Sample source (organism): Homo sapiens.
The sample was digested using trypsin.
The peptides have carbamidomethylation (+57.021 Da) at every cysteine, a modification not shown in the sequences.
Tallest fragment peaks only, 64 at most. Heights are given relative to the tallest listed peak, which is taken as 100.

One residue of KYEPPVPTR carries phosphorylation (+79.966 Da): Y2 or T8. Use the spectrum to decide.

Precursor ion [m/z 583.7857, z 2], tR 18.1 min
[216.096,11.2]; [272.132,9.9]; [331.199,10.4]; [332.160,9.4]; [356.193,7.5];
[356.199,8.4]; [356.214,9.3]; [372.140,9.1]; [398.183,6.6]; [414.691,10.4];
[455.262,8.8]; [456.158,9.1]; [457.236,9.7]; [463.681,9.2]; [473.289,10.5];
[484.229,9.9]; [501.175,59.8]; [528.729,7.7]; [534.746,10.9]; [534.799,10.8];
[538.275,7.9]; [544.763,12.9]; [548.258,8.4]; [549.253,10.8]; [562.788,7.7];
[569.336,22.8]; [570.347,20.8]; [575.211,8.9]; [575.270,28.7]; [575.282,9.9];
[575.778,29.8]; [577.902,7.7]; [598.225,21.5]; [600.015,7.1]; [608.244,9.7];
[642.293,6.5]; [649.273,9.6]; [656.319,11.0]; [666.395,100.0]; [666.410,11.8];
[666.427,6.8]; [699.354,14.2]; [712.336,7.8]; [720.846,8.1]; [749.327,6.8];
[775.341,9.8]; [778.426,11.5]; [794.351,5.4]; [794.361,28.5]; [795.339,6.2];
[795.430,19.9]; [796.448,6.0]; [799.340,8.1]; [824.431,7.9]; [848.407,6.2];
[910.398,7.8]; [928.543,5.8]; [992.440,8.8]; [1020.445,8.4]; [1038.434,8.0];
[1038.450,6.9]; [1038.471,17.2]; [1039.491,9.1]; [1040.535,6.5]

b_3 at 501.175, y_5 at 569.336 and y_6 at 666.395: consistent with Y2, not with T8. Modification site Y2, peptide KY[Phospho]EPPVPTR.

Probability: 99%
Matched peaks:
* 356.193 = y_3-NH3
* 455.262 = y_4-NH3
* 501.175 = b_3
* 534.799 = prec-H3PO4++
* 569.336 = y_5
* 575.270 = prec-NH3++
* 598.225 = b_4
* 666.395 = y_6
* 794.351 = b_6
* 795.430 = y_7
* 992.440 = b_8
* 1020.445 = y_8-H2O
* 1038.471 = y_8